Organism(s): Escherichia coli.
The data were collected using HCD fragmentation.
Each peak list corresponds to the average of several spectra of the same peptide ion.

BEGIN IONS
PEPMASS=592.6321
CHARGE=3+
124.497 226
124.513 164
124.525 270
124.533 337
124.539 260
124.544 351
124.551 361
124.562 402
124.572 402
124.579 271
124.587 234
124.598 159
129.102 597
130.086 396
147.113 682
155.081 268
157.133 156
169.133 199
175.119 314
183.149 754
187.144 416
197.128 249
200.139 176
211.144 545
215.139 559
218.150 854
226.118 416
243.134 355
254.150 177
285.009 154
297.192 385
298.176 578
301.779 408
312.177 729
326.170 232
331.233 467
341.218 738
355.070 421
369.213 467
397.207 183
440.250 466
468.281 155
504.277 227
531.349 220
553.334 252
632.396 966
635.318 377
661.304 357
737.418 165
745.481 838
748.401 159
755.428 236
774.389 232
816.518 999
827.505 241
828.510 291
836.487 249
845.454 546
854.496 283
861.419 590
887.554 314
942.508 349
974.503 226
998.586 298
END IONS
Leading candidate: LAFNQEMPPLMSIER [probable]
Calculated monoisotopic mass: 1774.8746 Da
Cleavages seen: 6 of 14
Protein match: Inner membrane protein YpjD (ypjD, P64432)
Organism: Escherichia coli
Order taken from the database: L1-M7, S12-E14
Fragment assignments:
| m/z | ion |
|---|---|
| 157.133 | a2 |
| 175.119 | y1 |
| 504.277 | y4 |
| 635.318 | y5 |
| 748.401 | y6 |
| 845.454 | y7 |
| 942.508 | y8 |